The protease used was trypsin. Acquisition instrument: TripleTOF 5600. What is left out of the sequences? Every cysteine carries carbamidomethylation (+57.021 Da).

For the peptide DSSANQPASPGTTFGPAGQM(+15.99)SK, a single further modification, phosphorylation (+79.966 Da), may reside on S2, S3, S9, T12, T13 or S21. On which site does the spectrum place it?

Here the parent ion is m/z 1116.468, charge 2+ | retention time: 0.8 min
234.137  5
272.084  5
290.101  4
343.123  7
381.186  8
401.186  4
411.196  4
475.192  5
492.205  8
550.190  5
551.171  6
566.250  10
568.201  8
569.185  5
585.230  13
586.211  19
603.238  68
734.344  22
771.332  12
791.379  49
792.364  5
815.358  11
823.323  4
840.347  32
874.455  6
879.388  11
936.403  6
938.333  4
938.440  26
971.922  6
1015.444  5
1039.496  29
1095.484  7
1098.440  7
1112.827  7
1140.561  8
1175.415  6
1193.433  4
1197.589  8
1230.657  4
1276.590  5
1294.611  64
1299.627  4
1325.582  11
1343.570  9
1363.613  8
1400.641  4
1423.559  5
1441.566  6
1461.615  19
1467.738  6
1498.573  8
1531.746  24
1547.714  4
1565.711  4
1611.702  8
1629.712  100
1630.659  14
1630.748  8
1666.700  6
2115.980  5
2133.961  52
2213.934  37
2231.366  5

b9 at 938.333, y11 at 1140.561 and y13 at 1294.611 will fit S9 but will not fit T12. ion(s): y10 at 1039.496, y11 at 1140.561 and y13 at 1294.611 | fits: S9 | does not fit: T13. It is S9, and not S3, that fits b6 at 603.238, y14 at 1461.615 and y16 at 1629.712. The modification lies on S9, hence DSSANQPAS(+79.97)PGTTFGPAGQM(+15.99)SK.

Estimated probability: 0.99
Fragment ions:
  381.186 y3
  566.250 y5
  734.344 y7
  791.379 y8
  938.440 y9
  1039.496 y10
  1140.561 y11
  1294.611 y13
  1461.615 y14
  1629.712 y16
  815.358 y16^2+
  879.388 y17^2+
  936.403 y18^2+
  971.922 y19^2+
  1015.444 y20^2+
  290.101 b3
  603.238 b6
  771.332 b8
  938.333 b9
  1193.433 b12
  1441.566 b14
  1498.573 b15
  1666.700 b17
  492.205 y4-NH3
  1276.590 y13-H2O
  1363.613 y14-H3PO4
  1531.746 y16-H3PO4
  1565.711 y16-CH4SO
  1611.702 y16-H2O
  272.084 b3-H2O
  343.123 b4-H2O
  585.230 b6-H2O
  586.211 b6-NH3
  840.347 b9-H3PO4
  1095.484 b12-H3PO4
  1175.415 b12-H2O
  1343.570 b14-H3PO4
  1423.559 b14-H2O
  1400.641 b15-H3PO4